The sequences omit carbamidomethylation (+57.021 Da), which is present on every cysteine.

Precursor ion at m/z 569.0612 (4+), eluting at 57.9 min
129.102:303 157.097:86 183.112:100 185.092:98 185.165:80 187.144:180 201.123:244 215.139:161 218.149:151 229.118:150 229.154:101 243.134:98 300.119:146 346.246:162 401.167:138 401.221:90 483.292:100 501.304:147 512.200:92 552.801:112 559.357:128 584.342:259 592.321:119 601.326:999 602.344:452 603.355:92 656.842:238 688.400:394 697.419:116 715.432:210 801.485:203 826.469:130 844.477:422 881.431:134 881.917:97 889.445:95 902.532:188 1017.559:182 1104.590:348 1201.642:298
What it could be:
1) TGKTITLEVEPSDTIENVKAK (99%)
Mods: none
Molecular formula: C98H169N25O36
Theoretical neutral mass: 2272.2162 Da
Error: -0.2 ppm
Explained intensity: 84%
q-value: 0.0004
Measured neutral mass: 2272.216 Da
Residues the ladder does not order: T1-I5, T6-L7, V9-E10, N17-V18, A20-K21
What each peak is:
218.149  y2
346.246  y3
559.357  y5
688.400  y6
801.485  y7
902.532  y8
1017.559  y9
1104.590  y10
552.801  y10(2+)
1201.642  y11
601.326  y11(2+)
401.221  y11(3+)
501.304  b5
715.432  b7
844.477  b8
129.102  y1-H2O
201.123  y2-NH3
592.321  y11-H2O(2+)
656.842  y12-H2O(2+)
483.292  b5-H2O
584.342  b6-H2O
697.419  b7-H2O
826.469  b8-H2O
157.097  int PS-CO
185.092  int PS
187.144  int TI-CO
215.139  int TI
229.118  int EV
243.134  int LE
300.119  int PSD
401.167  int PSDT

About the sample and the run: The specimen is from Homo sapiens. enzyme=chymotrypsin. The fragmentation method was HCD, and the measurements were made on Orbitrap Eclipse.